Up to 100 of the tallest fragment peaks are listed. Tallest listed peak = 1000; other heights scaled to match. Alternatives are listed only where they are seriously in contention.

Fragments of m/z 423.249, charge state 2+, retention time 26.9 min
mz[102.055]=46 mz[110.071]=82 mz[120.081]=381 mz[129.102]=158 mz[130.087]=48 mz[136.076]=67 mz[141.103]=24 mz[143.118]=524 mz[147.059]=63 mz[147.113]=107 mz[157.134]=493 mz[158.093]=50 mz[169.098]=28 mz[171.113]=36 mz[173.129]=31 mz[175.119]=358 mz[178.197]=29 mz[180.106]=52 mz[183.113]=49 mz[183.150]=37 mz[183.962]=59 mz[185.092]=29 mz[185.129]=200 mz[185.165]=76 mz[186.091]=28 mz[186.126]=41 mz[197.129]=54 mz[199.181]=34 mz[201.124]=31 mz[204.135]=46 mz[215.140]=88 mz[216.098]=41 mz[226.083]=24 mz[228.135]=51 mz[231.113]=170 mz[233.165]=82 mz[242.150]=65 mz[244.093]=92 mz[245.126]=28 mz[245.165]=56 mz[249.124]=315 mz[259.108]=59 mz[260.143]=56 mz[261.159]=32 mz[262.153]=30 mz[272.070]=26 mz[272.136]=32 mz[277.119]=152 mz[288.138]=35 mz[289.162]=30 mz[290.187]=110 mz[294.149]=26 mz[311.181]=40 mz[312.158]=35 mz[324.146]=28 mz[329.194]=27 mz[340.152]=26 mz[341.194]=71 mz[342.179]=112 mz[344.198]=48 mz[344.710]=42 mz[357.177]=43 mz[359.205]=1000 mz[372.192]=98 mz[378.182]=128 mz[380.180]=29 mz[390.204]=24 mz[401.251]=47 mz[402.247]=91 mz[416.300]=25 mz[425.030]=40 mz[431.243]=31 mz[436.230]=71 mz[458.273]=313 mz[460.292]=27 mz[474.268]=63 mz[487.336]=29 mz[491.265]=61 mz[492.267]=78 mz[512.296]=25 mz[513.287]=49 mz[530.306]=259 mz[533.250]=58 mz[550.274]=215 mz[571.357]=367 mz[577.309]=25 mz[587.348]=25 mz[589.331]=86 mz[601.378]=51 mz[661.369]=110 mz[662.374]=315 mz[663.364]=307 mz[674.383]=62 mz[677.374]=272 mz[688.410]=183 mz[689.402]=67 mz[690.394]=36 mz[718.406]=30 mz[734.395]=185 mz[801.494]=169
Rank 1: ALGLLC(pam)GK (40%)
Labelled peaks:
m/z 129.102: y(1)-18
m/z 130.087: y(1)-17
m/z 147.113: y(1)
m/z 157.134: a(2)
m/z 185.129: b(2)
m/z 186.126: y(2)-18
m/z 204.135: y(2)
m/z 242.150: b(3)
m/z 378.182: y(3)
m/z 491.265: y(4)
m/z 661.369: y(6)

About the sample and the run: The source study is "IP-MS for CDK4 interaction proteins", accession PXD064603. Taxonomy: Homo sapiens. Sample details: strain: HEK-293T; material: cells; genotype: Flag empty vector; treatment: anti-Flag immunoprecipitation; time: 48 h after transfection; extract: Flag M2-agarose pull-down, SDS-PAGE. Peptides were generated by digestion with trypsin. Acquired on Orbitrap Fusion Lumos with HCD.